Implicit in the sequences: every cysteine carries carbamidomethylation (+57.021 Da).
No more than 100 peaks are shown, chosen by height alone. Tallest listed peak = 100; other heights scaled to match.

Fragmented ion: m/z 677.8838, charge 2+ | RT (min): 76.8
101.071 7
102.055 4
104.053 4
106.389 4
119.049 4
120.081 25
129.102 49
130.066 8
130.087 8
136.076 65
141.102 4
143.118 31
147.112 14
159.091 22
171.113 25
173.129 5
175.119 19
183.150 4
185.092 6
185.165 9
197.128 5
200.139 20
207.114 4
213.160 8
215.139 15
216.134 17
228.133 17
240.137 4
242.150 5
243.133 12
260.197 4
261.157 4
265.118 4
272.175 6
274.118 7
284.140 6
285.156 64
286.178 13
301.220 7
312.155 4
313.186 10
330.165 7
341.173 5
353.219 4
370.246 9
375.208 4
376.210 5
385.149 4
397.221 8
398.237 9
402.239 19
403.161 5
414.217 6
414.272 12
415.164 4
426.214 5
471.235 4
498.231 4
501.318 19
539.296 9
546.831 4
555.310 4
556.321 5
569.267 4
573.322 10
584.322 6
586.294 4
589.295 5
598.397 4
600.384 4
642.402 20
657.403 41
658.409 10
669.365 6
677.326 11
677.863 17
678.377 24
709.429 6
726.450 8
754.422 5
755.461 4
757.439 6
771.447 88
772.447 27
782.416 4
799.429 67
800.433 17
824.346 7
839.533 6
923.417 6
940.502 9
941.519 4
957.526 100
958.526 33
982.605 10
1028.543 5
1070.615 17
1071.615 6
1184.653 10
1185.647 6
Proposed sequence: GINLWNGVVNLR
Estimated confidence: firm
Runners-up: none found
Modifications: none
Elemental formula: C61H99N19O16
Monoisotopic mass: 1353.7517 Da
Error: +1.0 ppm
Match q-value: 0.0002
Protein: TonB-dependent receptor domain protein (PBR_0805, D8E0I0)
Protein positions: 680-691
Taxon: Segatella baroniae
Neutral mass: 1353.753 Da
Order not shown by the fragments: G1-I2, V9-L11
Labelled peaks:
175.119  y_1 +R
501.318  y_4 +VNL
600.384  y_5 +V
657.403  y_6 +G
771.447  y_7 +N
957.526  y_8 +W
1070.615  y_9 +L
1184.653  y_10 +N
171.113  b_2 +GI
285.156  b_3 +N
398.237  b_4 +L
584.322  b_5 +W
754.422  y_7-NH3
940.502  y_8-NH3
143.118  a_2
370.246  a_4
556.321  a_5
669.365  precursor-NH3²⁺
200.139  internal IN-CO
228.133  internal IN
313.186  internal VVN
471.235  internal LWNG
159.091  imm. W
658.409  y_6 isotope
772.447  y_7 isotope
958.526  y_8 isotope
1071.615  y_9 isotope
1185.647  y_10 isotope

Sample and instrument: The sample was sourced from Segatella baroniae B14. Conditions of this sample: strain: B14; material: cells; medium: M2-B. Cleavage enzyme: trypsin. Tandem mass spectra were obtained on Q Exactive HF by means of HCD fragmentation.